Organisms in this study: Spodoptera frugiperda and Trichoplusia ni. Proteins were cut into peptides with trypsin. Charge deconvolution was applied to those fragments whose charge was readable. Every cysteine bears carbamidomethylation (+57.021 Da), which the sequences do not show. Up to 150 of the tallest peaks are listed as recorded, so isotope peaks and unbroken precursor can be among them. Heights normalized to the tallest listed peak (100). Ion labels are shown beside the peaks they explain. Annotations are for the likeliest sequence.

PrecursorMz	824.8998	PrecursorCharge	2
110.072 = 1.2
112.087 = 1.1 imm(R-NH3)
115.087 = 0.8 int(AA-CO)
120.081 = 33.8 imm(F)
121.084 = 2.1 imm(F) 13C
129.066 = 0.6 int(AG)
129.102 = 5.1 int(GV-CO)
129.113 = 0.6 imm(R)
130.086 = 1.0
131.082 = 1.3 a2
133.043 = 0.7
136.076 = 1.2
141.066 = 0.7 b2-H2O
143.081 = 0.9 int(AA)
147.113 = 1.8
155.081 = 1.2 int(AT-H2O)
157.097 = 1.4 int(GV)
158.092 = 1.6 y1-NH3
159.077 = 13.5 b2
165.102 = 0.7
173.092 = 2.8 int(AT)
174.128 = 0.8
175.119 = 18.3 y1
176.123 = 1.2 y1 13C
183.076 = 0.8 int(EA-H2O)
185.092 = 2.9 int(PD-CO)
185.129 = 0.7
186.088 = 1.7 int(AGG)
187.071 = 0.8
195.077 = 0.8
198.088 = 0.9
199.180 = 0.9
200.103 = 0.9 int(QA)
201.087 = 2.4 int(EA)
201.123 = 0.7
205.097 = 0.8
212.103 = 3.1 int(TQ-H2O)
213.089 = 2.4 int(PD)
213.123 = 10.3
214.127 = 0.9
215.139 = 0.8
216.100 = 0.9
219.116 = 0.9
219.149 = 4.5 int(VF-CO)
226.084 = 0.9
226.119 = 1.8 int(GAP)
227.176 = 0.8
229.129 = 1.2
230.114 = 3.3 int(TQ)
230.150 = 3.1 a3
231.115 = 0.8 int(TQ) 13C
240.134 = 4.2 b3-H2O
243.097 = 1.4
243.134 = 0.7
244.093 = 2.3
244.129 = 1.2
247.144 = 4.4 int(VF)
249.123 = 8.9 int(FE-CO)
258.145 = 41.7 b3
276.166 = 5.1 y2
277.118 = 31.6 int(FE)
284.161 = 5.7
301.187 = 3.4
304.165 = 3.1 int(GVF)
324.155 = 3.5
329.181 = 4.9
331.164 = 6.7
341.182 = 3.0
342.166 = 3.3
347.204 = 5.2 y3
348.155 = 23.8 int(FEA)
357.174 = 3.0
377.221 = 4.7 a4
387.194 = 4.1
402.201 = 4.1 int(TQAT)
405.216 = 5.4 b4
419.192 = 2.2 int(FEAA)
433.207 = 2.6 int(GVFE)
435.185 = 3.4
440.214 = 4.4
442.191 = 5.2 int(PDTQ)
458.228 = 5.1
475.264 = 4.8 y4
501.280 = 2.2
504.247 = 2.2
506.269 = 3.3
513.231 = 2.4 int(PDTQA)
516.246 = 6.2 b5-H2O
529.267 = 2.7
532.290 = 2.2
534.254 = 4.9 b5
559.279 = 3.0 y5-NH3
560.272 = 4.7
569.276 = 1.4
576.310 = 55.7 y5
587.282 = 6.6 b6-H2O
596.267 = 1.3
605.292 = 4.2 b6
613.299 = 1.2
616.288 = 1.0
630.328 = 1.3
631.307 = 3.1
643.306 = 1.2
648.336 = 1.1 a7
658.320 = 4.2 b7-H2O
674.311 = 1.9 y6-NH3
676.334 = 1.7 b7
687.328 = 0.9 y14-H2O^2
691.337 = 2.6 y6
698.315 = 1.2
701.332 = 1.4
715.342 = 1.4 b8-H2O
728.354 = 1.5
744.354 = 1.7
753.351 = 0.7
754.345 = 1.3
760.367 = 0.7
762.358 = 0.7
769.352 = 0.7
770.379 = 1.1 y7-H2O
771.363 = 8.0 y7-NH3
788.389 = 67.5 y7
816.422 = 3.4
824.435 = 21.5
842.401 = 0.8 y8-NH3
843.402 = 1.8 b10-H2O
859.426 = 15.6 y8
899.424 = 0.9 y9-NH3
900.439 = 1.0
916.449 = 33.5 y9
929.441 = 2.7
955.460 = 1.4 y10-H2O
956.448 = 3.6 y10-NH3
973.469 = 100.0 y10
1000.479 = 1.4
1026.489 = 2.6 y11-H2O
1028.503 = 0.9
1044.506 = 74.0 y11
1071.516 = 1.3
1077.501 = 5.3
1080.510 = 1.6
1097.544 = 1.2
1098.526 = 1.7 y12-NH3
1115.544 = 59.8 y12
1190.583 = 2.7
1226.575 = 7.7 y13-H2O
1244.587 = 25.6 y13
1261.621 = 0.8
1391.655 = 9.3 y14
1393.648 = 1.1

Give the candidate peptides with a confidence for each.
TGVFEAAGGAPDTQATR
Estimated probability: 99%